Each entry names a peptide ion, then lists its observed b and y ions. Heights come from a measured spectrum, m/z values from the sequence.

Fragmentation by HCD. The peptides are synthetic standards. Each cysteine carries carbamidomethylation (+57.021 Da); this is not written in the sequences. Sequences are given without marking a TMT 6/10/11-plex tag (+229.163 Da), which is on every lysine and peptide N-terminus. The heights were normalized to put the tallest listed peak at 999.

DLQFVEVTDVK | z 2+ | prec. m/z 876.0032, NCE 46
  345.197		999 b1
  376.276		340 y1
  458.281		400 b2
  475.344		250 y2
  586.340		689 b3
  590.371		50 y3
  691.419		50 y4
  733.408		290 b4
  790.487		30 y5
  832.477		110 b5
  919.530		20 y6
  961.519		100 b6
  1060.588		10 b7

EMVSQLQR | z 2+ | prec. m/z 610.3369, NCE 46
  175.119		849 y1
  303.178		120 y2
  359.213		769 b1
  416.262		90 y3
  490.253		999 b2
  544.320		50 y4
  589.322		689 b3
  631.352		140 y5
  676.354		509 b4
  730.421		80 y6
  804.412		290 b5
  861.461		200 y7
  917.496		30 b6

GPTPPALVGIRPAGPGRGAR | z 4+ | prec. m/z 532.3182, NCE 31
  175.119		90 y1
  287.192		190 b1
  303.178		60 y3
  307.180		20 y6²⁺
  335.691		20 y7²⁺
  369.888		20 y11³⁺
  388.895		30 y12³⁺
  419.736		150 y9²⁺
  421.918		80 y13³⁺
  459.613		130 y14³⁺
  485.292		999 b3
  497.786		20 y10²⁺
  515.643		120 y16³⁺
  547.994		819 y17³⁺
  554.328		90 y11²⁺
  581.676		40 y18³⁺
  582.345		20 b4
  582.839		380 y12²⁺
  608.698		90 b17³⁺
  613.353		10 y6
  614.027		130 y19³⁺
  632.373		420 y13²⁺
  644.901		50 b11²⁺
  651.385		140 b19³⁺
  688.915		230 y14²⁺
  724.434		220 y15²⁺
  750.435		440 b6
  757.456		30 b14²⁺
  772.960		619 y16²⁺
  821.487		450 y17²⁺
  863.519		220 b7
  872.010		40 y18²⁺

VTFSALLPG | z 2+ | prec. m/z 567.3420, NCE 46
  173.092		999 y2
  329.239		300 b1
  430.286		260 b2
  577.355		300 b3
  664.387		929 b4
  735.424		490 b5
  848.508		90 b6